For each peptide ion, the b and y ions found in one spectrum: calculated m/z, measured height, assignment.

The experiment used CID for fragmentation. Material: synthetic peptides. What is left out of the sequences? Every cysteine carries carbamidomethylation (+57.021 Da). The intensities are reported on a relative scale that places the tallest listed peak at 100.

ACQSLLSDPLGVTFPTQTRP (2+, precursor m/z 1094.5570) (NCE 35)
360.134[3] = b3
447.166[1] = b4
501.278[1] = y4
560.250[5] = b5
673.334[12] = b6
699.378[100] = y6
758.394[4] = y14^2
760.366[6] = b7
814.936[4] = y15^2
846.447[48] = y7
871.478[3] = y16^2
875.393[39] = b8
914.994[15] = y17^2
947.495[54] = y8
972.445[9] = b9
1037.025[62] = b19^2
1046.563[28] = y9
1103.584[28] = y10
1142.551[8] = b11
1241.620[46] = b12
1313.721[75] = y12
1342.667[17] = b13
1428.748[27] = y13
1489.736[44] = b14
1515.780[32] = y14
1628.864[18] = y15
1687.836[9] = b16
1741.948[3] = y16
1815.895[3] = b17
1916.942[2] = b18
1957.039[4] = y18

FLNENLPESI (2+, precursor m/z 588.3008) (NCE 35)
219.134[5] = y2
261.160[1] = b2
348.177[1] = y3
375.203[2] = b3
445.229[100] = y4
504.245[6] = b4
558.313[15] = y5
618.288[12] = b5
672.356[3] = y6
731.372[79] = b6
801.399[2] = y7
828.425[1] = b7
915.442[2] = y8
957.468[8] = b8
1028.526[3] = y9
1044.500[7] = b9

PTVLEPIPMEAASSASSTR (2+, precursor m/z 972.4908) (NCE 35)
276.167[1] = y2
298.176[3] = b3
363.199[1] = y3
411.260[6] = b4
419.207[1] = y9^2
450.231[2] = y4
521.268[1] = y5
540.303[29] = b5
549.248[1] = y11^2
597.775[3] = y12^2
608.300[2] = y6
637.356[3] = b6
695.332[5] = y7
750.440[21] = b7
766.369[3] = y8
767.364[4] = y15^2
823.906[2] = y16^2
837.406[6] = y9
847.492[1] = b8
873.441[3] = y17^2
923.964[1] = y18^2
966.449[2] = y10
978.533[1] = b9
1097.489[1] = y11
1107.575[2] = b10
1178.613[2] = b11
1194.542[64] = y12
1249.650[2] = b12
1307.626[4] = y13
1336.682[1] = b13
1404.679[100] = y14
1423.714[1] = b14
1494.751[1] = b15
1533.721[14] = y15
1581.783[1] = b16
1646.805[4] = y16
1668.815[1] = b17
1745.874[1] = y17
1769.863[1] = b18

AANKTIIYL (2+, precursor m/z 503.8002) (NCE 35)
143.081[1] = b2
257.124[1] = b3
295.165[75] = y2
300.179[1] = b6^2
356.721[2] = b7^2
385.219[4] = b4
408.249[12] = y3
432.763[3] = y7^2
438.253[59] = b8^2
468.282[2] = y8^2
486.267[9] = b5
521.333[2] = y4
599.351[18] = b6
622.381[3] = y5
712.435[100] = b7
750.476[2] = y6
864.519[11] = y7
875.499[39] = b8
935.556[1] = y8

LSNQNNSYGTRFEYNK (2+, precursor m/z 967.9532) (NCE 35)
315.166[1] = b3
424.219[28] = y3
443.225[10] = b4
507.754[7] = y8^2
553.262[11] = y4
557.268[16] = b5
589.285[4] = y9^2
618.292[7] = b11^2
671.311[11] = b6
691.826[6] = b12^2
700.330[27] = y5
746.844[11] = y12^2
756.347[13] = b13^2
758.343[9] = b7
810.874[13] = y13^2
856.431[44] = y6
867.895[80] = y14^2
894.900[32] = b15^2
911.411[67] = y15^2
921.406[17] = b8
957.479[17] = y7
1014.500[84] = y8
1079.475[7] = b10
1177.564[69] = y9
1235.576[43] = b11
1264.596[31] = y10
1378.639[18] = y11
1382.645[25] = b12
1492.682[34] = y12
1511.687[100] = b13
1620.740[5] = y13
1674.751[40] = b14
1734.783[2] = y14
1788.794[19] = b15

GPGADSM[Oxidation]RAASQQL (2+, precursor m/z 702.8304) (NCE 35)
212.103[2] = b3
260.160[23] = y2
283.140[9] = b4
387.217[1] = y7^2
388.219[6] = y3
398.167[41] = b5
430.190[1] = b9^2
460.735[1] = y8^2
465.709[2] = b10^2
475.251[21] = y4
485.199[7] = b6
504.251[2] = y9^2
509.225[5] = b11^2
546.288[21] = y5
561.764[2] = y10^2
573.254[28] = b12^2
597.283[4] = y11^2
617.325[13] = y6
625.793[6] = y12^2
632.234[6] = b7
637.283[100] = b13^2
674.320[13] = y13^2
773.426[17] = y7
788.336[19] = b8
859.373[45] = b9
920.462[10] = y8
930.410[99] = b10
1007.494[62] = y9
1017.442[30] = b11
1122.521[28] = y10
1145.500[89] = b12
1193.558[2] = y11
1250.579[7] = y12
1273.559[1] = b13

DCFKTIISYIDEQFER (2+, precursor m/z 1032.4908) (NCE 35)
304.162[1] = y2
423.133[6] = b3
451.230[4] = y3
483.242[1] = b8^2
550.256[1] = y8^2
551.228[6] = b4
564.773[1] = b9^2
579.289[8] = y4
593.772[1] = y9^2
621.315[1] = b10^2
650.314[4] = y10^2
652.276[10] = b5
708.331[39] = y5
743.350[2] = b12^2
757.380[2] = y12^2
765.360[18] = b6
807.379[2] = b13^2
821.428[17] = y13^2
823.358[26] = y6
878.444[26] = b7
880.914[2] = b14^2
894.962[16] = y14^2
936.442[28] = y7
945.435[3] = b15^2
965.476[13] = b8
974.977[69] = y15^2
1099.505[30] = y8
1128.539[8] = b9
1186.537[100] = y9
1241.623[9] = b10
1299.622[79] = y10
1356.650[23] = b11
1412.706[38] = y11
1485.693[4] = b12
1513.753[53] = y12
1613.752[2] = b13
1641.848[4] = y13
1760.820[2] = b14
1788.917[1] = y14
1889.863[4] = b15
1948.947[1] = y15

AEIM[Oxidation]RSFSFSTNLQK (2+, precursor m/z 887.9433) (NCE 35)
275.171[7] = y2
314.171[4] = b3
388.255[11] = y3
419.227[2] = y7^2
426.208[2] = b7^2
461.206[4] = b4
462.743[1] = y8^2
469.724[2] = b8^2
502.298[14] = y4
543.258[5] = b9^2
603.346[19] = y5
617.308[13] = b5
637.298[6] = b11^2
690.378[41] = y6
694.319[14] = b12^2
704.340[12] = b6
731.361[11] = y12^2
750.861[33] = b13^2
787.903[100] = y13^2
814.891[18] = b14^2
837.446[38] = y7
851.408[60] = b7
852.425[27] = y14^2
924.479[30] = y8
938.440[24] = b8
1071.547[14] = y9
1085.508[71] = b9
1158.579[26] = y10
1172.541[25] = b10
1273.588[22] = b11
1314.680[6] = y11
1387.631[29] = b12
1461.715[2] = y12
1500.715[55] = b13
1574.800[1] = y13
1628.774[31] = b14

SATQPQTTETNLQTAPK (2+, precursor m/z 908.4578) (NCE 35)
260.124[1] = b3
315.203[3] = y3
388.183[4] = b4
416.250[5] = y4
485.235[1] = b5
544.309[6] = y5
602.314[1] = y11^2
613.294[4] = b6
657.393[5] = y6
714.870[100] = y13^2
771.436[6] = y7
778.899[13] = y14^2
815.389[4] = b8
829.423[14] = y15^2
864.942[1] = y16^2
872.484[13] = y8
944.432[4] = b9
1001.526[13] = y9
1045.480[2] = b10
1102.574[17] = y10
1159.523[2] = b11
1203.622[16] = y11
1272.607[3] = b12
1331.680[3] = y12
1400.665[4] = b13
1428.733[90] = y13
1501.713[3] = b14
1556.792[1] = y14
1572.750[8] = b15
1657.839[1] = y15